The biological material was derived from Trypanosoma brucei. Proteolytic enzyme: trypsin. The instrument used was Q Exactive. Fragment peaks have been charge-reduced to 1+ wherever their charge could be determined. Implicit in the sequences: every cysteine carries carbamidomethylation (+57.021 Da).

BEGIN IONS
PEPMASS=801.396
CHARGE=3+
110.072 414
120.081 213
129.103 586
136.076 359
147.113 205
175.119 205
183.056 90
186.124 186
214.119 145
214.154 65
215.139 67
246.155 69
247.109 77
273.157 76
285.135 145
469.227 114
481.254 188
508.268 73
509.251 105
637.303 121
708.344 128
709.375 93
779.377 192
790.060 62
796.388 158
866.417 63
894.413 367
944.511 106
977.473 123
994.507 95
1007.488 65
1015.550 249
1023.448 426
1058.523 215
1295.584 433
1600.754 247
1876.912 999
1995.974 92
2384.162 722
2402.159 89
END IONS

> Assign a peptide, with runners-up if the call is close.
QLFHPEQ(+0.98)LISGKEDAANNYAR (confidence 90%)

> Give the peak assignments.
175.119 -> y1, 246.155 -> y2, 637.303 -> y5, 708.344 -> y6, 779.377 -> y7, 894.413 -> y8, 1023.448 -> y9, 1295.584 -> y12, 1876.912 -> y17, 1007.488 -> y18²⁺, 994.507 -> b8, 1995.974 -> y18-H2O, 508.268 -> b4-H2O, 509.251 -> b4-NH3, 977.473 -> b8-NH3, 214.154 -> a2, 2402.159 -> prec, 186.124 -> int GK, 273.157 -> int SGK, 285.135 -> int FH, 469.227 -> int PEQ(+0.98)L, 110.072 -> H immonium, 120.081 -> F immonium, 136.076 -> Y immonium